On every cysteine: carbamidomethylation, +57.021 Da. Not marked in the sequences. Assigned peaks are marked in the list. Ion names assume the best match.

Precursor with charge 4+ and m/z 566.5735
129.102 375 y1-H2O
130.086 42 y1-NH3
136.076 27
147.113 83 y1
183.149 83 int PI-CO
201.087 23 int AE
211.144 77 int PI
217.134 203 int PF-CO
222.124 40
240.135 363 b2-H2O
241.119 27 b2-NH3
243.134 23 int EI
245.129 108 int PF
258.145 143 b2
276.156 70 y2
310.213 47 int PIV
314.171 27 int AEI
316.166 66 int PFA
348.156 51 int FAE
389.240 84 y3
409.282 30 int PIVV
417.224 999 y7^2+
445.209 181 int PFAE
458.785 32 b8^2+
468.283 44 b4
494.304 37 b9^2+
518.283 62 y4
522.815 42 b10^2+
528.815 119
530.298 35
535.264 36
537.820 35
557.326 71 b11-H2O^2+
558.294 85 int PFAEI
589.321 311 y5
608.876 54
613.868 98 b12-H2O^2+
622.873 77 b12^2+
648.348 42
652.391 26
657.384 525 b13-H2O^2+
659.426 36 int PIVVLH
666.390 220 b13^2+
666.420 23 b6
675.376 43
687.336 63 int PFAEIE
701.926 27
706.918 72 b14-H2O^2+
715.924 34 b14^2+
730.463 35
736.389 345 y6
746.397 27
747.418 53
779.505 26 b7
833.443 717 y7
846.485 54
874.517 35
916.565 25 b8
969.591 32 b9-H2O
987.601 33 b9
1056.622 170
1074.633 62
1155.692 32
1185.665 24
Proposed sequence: KEPIVVLHAGSLSVPFAEIEK
Probability: 0.99
Formula: C105H171N25O30; Monoisotopic mass: 2262.2624 Da; Precursor mass error: +1.1 ppm; Matched intensity: 86%; Backbone bonds with an ion: 16 of 20; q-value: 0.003; Neutral mass: 2262.265 Da; Peptide ends: one end was not made by the enzyme; Stretches of unproven order: K1-E2, P3-I4, S11-L12

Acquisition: The study's record names Sulfurospirillum multivorans and Sulfurospirillum cavolei NBRC 109482. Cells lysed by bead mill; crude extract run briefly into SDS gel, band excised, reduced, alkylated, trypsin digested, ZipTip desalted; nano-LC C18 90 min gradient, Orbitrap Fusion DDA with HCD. Recorded for this sample: material: cells; extract: crude extract, short SDS gel cleanup. Digestion enzyme: trypsin. For these measurements the instrument was Orbitrap Fusion and fragmentation was done by HCD.